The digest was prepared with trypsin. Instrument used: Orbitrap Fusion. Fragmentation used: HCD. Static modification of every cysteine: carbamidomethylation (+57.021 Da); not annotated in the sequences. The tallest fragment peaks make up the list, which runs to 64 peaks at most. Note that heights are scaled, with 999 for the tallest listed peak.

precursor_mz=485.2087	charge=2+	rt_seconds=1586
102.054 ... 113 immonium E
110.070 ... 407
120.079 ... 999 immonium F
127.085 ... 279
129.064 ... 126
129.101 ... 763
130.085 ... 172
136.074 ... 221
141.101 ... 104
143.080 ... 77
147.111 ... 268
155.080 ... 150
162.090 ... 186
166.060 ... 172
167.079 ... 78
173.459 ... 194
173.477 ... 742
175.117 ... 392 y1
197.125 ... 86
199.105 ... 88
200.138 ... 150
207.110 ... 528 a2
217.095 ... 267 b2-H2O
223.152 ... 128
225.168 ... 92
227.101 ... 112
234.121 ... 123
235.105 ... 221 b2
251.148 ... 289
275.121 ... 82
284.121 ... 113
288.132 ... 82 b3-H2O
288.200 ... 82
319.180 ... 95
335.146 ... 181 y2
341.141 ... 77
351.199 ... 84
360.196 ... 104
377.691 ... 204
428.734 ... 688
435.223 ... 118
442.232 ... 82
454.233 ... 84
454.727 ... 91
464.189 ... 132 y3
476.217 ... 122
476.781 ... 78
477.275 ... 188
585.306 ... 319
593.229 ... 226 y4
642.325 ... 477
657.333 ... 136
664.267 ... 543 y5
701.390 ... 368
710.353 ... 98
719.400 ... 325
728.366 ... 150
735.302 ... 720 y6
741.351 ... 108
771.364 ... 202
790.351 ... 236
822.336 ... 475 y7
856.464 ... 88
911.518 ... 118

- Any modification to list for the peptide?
  The answer is no.

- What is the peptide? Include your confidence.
  FSAAEECR
Conf.: 99%

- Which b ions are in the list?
  b2.

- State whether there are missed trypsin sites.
  None were missed.

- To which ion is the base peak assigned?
  m/z 120.079: immonium F, the immonium ion of phenylalanine.